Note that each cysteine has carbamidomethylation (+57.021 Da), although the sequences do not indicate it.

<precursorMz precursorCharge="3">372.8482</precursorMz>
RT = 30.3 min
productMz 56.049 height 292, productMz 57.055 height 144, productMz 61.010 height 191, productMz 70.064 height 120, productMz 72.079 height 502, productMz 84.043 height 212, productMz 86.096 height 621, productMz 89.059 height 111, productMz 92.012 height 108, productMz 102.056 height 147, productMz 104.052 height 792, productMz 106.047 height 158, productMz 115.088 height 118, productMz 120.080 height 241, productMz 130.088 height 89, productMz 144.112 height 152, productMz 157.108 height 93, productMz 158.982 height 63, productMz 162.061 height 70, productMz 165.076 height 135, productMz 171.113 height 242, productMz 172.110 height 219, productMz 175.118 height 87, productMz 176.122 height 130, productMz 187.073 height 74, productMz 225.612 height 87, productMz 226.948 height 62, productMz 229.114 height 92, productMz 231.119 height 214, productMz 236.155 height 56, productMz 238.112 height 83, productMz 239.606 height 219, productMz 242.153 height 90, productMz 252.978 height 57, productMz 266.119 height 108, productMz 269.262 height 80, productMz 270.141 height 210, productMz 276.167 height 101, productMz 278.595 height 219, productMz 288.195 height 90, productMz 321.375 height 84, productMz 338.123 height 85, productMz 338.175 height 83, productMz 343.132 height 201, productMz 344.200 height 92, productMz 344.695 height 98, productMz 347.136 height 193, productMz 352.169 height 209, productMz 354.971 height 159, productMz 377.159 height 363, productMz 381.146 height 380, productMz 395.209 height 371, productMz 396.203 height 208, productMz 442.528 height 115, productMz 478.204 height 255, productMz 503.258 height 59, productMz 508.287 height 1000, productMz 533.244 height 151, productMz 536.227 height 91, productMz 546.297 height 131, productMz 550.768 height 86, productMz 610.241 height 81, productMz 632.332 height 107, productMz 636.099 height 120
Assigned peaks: 508.287 [y4], 104.052 [Imm-M], 86.096 [Imm-L/I], 381.146 [b3], 395.209 [y3], 478.204 [b4], 239.606 [b4(2+)], 84.043 [Imm-E-H2O], 102.056 [a1], 70.064 [Imm-P], 157.108 [y1-H2O], 175.118 [y1]
Sequence: EHNPMLGYR (confidence 95%)
Modified residues: none
Formula: C48H73N15O14S
Precursor mass error: +4.1 ppm
Backbone bonds with an ion: 5 of 8
Protein: Phosphoenolpyruvate synthase (pps1, I3R2P5)
Location: 560-568
Taxon: Haloferax mediterranei
Neutral mass: 1115.523 Da
Order not fixed by the main ion series: E1-N3, G7-Y8

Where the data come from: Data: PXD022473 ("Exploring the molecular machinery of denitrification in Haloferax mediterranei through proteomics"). Sample species: Haloferax mediterranei ATCC 33500. Membrane pellet solubilised with Triton X-100, enriched by DEAE-Sepharose then Q-Sepharose; TCA precipitation, reduction, alkylation, trypsin in-solution digestion, C18 desalting; Agilent 1290 LC with AdvanceBio peptide mapping column, 6550 QTOF, positive ESI, Auto MS/MS top 20. Recorded for this sample: strain: R-4 (ATCC 33500); material: membrane fraction (detergent micelles); genotype: wild type; treatment: anaerobic with 50 mM nitrate (denitrifying); time: 6 days anaerobic incubation; medium: 20% salt water with 0.5% yeast extract; extract: Triton X-100 solubilised membrane proteins; method: reversed-phase peptide LC, positive ESI QTOF, Auto MS/MS. Peptides were produced with trypsin as the protease. Peptides were fragmented with CID.